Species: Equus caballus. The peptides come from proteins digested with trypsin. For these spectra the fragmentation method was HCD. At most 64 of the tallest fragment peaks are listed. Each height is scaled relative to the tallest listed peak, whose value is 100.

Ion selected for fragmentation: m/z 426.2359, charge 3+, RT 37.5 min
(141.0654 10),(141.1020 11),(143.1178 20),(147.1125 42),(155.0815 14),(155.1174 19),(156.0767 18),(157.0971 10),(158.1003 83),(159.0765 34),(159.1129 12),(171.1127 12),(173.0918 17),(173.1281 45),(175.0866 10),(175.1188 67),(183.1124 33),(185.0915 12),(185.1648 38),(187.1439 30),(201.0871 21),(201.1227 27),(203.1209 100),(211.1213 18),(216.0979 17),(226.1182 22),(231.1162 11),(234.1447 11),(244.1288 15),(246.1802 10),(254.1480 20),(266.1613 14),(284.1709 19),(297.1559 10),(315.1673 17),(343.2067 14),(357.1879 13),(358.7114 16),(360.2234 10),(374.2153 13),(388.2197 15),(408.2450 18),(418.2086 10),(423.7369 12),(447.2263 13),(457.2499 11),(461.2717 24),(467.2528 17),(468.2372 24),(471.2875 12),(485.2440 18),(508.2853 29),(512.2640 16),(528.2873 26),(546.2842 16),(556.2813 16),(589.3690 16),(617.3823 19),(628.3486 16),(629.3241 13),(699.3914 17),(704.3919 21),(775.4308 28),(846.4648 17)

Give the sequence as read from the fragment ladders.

The precursor's neutral mass is 1275.686 Da, given m/z 426.2359 and charge 3+.

Take water plus a proton (19.018) as the start and read the y series from the C-terminus:
y1 147.1125: +128.0947 = K
y2 246.1802: +99.0677 = V
y3 360.2234: +114.0432 = N
y4 461.2717: +101.0483 = T
y5 589.3690: +128.0973 = K
y6 704.3919: +115.0229 = D
y7 775.4308: +71.0389 = A
y8 846.4648: +71.0340 = A
What is left from the last y ion to MH+: 430.23 = a gap, left open

The steps fix (430.23 Da)AADKTNVK, where a mass stands for residues that they leave open.

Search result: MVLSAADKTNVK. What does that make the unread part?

- MVLS: calculated 430.225, observed 430.23
The peptide's calculated mass is 1275.686 Da.

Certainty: confident, 99%
Interpreted peaks:
| m/z | ion |
|---|---|
| 147.11 | y1 |
| 203.12 | a2 |
| 231.12 | b2 |
| 246.18 | y2 |
| 315.17 | int. ADK |
| 360.22 | y3 |
| 388.22 | y7^2+ |
| 423.74 | y8^2+ |
| 461.27 | y4 |
| 467.25 | y9^2+ |
| 589.37 | y5 |
| 704.39 | y6 |
| 775.43 | y7 |
| 846.46 | y8 |